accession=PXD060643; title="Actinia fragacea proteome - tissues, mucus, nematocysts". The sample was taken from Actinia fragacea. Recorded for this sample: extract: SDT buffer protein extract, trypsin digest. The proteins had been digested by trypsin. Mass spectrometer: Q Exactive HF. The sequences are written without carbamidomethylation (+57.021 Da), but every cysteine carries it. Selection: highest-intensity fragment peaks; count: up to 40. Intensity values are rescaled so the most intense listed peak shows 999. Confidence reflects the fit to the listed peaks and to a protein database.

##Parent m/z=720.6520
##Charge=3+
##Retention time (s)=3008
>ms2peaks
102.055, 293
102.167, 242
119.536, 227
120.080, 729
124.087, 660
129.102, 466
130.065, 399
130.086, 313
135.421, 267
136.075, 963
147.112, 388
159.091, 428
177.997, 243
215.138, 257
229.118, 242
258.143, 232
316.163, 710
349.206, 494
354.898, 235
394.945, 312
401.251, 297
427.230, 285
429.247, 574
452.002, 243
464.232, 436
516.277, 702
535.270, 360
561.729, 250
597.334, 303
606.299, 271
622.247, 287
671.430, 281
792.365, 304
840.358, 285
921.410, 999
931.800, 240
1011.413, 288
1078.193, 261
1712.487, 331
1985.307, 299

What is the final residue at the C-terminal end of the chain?
K, that is, lysine.

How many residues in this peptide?
Residues: 20.

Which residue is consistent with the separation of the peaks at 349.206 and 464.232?
Observed difference: 115.026. Matching residue: aspartate (D). Residue mass: 115.027.

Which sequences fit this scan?
#1 TPM(ox)EFFAGNEVEADAADTTK (very strong)

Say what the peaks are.
mz,ion
147.112,y1+
349.206,y3+
464.232,y4+
535.270,y5+
606.299,y6+
792.365,y8+
921.410,y9+
622.247,b5+
840.358,b7+
1011.413,b9+
129.102,y1-H2O+
130.086,y1-NH3+
102.055,Imm-E
120.080,Imm-F

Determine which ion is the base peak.
Peak m/z 921.410 -> y9+: the last 9 residues (EADAADTTK), charge 1+.

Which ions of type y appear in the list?
y1, y3, y4, y5, y6, y8 and y9.

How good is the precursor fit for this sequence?
Theoretical m/z 720.6528; mass error -1.1 ppm.

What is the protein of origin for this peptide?
Uncharacterized protein LOC116306312 (LOC116306312, A0A6P8J3P4, Actinia tenebrosa), residues 509 to 528; the same sequence is also encoded elsewhere (other genes: 1).